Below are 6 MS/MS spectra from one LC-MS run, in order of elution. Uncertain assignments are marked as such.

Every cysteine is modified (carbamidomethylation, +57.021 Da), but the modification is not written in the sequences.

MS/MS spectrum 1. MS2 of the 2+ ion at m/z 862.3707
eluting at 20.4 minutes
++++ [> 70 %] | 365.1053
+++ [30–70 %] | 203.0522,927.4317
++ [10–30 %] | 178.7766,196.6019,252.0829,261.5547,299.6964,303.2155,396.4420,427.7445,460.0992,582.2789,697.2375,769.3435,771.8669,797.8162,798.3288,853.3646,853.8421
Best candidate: none found

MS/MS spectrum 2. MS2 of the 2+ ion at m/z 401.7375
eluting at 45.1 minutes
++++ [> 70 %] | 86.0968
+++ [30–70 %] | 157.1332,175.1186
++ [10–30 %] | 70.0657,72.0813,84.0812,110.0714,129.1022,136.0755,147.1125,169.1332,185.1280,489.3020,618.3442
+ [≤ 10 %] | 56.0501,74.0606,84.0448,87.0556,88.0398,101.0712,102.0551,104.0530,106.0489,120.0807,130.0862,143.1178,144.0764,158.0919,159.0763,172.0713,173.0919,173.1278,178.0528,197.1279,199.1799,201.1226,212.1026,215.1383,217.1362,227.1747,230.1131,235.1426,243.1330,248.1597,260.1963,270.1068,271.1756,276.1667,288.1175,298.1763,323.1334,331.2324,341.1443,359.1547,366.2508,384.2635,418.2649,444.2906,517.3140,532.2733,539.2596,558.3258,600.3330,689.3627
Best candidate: ALEQTLK (40%)
Marked peaks:
147.1125: y1+
260.1963: y2+
489.3020: y4+
618.3442: y5+
185.1280: b2+
129.1022: y1-H2O+
130.0862: y1-NH3+
600.3330: y5-H2O+
157.1332: a2+
197.1279: int(TL-H2O)
212.1026: int(QT-H2O)
215.1383: int(TL)
230.1131: int(QT)
243.1330: int(LE)
341.1443: int(EQT-H2O)
359.1547: int(EQT)
74.0606: imm. T
84.0448: imm. E-H2O
84.0812: imm. K-NH3
86.0968: imm. L/I
101.0712: imm. Q
102.0551: imm. E

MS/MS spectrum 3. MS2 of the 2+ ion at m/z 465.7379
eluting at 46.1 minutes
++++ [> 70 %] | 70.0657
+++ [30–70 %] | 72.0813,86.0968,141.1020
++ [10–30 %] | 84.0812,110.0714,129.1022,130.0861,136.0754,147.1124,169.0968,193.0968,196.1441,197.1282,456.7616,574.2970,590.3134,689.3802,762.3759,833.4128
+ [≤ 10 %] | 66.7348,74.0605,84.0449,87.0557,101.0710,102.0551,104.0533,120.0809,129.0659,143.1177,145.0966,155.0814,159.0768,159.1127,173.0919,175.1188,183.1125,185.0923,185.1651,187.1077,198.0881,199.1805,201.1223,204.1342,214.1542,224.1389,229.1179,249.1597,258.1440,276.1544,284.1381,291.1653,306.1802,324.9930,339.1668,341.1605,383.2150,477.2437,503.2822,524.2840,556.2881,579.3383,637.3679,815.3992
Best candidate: not identified

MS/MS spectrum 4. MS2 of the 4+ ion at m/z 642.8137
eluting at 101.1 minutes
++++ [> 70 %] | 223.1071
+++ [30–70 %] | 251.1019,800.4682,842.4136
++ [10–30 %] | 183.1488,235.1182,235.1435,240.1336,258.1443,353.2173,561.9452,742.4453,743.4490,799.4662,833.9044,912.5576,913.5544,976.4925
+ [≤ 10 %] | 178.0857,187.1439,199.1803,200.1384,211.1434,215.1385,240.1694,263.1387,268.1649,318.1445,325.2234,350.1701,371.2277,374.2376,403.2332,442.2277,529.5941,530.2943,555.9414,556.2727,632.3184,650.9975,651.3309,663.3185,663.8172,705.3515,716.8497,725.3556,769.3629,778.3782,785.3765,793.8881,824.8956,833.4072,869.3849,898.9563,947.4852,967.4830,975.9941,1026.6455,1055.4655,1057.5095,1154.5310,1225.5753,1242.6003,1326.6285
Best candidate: unassigned

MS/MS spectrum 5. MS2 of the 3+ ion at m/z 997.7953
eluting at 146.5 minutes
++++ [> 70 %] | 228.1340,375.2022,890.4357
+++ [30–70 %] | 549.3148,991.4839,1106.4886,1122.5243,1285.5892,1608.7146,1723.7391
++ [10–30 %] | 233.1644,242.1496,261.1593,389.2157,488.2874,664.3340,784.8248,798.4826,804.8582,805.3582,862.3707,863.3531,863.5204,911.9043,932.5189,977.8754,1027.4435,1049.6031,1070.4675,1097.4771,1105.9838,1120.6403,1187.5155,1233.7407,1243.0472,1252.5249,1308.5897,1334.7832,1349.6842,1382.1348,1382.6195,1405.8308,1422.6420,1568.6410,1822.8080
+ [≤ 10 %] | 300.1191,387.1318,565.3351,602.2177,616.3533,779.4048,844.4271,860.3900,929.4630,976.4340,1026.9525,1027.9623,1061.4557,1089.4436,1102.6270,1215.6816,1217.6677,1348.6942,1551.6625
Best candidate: not identified

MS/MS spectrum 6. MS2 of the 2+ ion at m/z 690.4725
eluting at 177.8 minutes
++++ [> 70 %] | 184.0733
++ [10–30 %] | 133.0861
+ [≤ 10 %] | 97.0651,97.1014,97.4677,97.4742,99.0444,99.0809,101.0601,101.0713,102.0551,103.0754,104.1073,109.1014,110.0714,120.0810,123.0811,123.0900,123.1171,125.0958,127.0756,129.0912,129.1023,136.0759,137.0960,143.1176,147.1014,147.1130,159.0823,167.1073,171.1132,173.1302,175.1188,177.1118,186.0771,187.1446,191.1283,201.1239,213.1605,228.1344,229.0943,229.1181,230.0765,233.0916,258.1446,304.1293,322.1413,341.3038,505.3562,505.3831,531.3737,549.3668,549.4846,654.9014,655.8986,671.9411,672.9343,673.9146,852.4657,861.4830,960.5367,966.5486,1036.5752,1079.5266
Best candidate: no reliable match

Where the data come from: The sample under study is from Mus musculus. Recorded for this sample: genotype: wild type. Proteins were subjected to digestion with trypsin. Instrument: Q Exactive Plus; fragmentation: HCD.